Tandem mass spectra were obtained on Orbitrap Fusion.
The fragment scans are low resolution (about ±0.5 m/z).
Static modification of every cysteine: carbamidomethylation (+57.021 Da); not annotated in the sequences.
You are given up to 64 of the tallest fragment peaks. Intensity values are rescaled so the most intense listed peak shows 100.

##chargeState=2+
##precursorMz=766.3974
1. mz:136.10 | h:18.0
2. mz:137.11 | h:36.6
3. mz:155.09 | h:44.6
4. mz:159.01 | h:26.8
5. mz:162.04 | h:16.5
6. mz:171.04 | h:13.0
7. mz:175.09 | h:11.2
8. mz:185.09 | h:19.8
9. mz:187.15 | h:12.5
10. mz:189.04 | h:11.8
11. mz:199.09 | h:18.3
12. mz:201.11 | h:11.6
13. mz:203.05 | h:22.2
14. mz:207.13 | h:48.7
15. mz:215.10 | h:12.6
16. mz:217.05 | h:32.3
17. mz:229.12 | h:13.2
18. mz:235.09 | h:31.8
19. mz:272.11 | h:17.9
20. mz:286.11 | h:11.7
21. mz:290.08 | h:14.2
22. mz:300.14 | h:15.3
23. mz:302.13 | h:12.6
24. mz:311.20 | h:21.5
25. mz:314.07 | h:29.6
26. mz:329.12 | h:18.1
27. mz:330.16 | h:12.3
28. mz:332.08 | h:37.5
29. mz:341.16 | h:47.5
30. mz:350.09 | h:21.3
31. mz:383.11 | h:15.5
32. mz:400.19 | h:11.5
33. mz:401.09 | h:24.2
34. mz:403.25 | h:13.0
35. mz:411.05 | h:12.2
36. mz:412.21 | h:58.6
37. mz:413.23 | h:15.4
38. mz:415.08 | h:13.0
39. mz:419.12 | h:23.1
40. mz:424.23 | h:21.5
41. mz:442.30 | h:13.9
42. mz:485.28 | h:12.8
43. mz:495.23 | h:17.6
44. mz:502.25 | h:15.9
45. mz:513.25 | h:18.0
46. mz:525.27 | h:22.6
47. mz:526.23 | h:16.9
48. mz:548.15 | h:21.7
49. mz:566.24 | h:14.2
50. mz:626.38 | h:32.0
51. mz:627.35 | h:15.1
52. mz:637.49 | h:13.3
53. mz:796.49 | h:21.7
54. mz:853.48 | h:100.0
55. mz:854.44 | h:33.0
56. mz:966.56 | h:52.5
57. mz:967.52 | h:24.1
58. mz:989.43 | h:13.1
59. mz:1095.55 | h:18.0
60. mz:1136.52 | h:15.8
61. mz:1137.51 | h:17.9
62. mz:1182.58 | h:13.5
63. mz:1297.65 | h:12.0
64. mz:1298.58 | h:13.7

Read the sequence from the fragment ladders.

Precursor record: m/z 766.3974 | charge 2+ | neutral mass 1530.780 Da.

y series from the C-terminal end, starting value H2O + H+ (19.018):
y ion 155.09: +136.07 = residues left unassigned
y ion 341.16: +186.07 = W
y ion 412.21: +71.05 = A
y ion 525.27: +113.06 = L/I
y ion 626.38: +101.11 = T
y ion 796.49: +170.11 = a gap that may be A + V, or G + L/I (this step gives no order)
y ion 853.48: +56.99 = G
y ion 966.56: +113.08 = L/I
y ion 1095.55: +128.99 = E
y ion 1182.58: +87.03 = S
y ion 1297.65: +115.07 = D
Whole peptide (MH+) minus the last y ion: 234.14 = a gap that may be A + Y, or F + S, or H + P, or M(+15.99) + S (this step gives no order)

Reading the b ions from the N-terminus, with a proton (1.007) as the start:
b2 235.09: +234.08 = a gap that may be A + Y, or F + S, or H + P, or M(+15.99) + S (this step gives no order)
b3 350.09: +115.00 = D
b5 566.24: +216.15 = a gap that may be D + T, or E + S (this step gives no order)

Together the steps give <234.08>DSELG<170.11>TLAW<136.07>, with each open stretch written as its mass. Mass does not tell L from I, so L stands for either.

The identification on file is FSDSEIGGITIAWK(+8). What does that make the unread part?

FS weighs 234.100, for the gap of 234.08.
GI weighs 170.106, for the gap of 170.11.
K(+8) weighs 136.109, for the gap of 136.07.
Peptide mass: 1530.781 Da (calculated).

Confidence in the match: 99%
Fragment assignments: 155.09 [y1 +K(+8)] | 341.16 [y2 +W] | 412.21 [y3 +A] | 525.27 [y4 +I] | 626.38 [y5 +T] | 796.49 [y7 +GI] | 853.48 [y8 +G] | 966.56 [y9 +I] | 1095.55 [y10 +E] | 1182.58 [y11 +S] | 1297.65 [y12 +D] | 235.09 [b2 +FS] | 350.09 [b3 +D] | 566.24 [b5 +SE] | 137.11 [y1-H2O] | 217.05 [b2-H2O] | 332.08 [b3-H2O] | 419.12 [b4-H2O] | 548.15 [b5-H2O] | 989.43 [b10-H2O] | 207.13 [a2] | 159.01 [imm. W] | 413.23 [y3 isotope] | 627.35 [y5 isotope] | 854.44 [y8 isotope] | 967.52 [y9 isotope]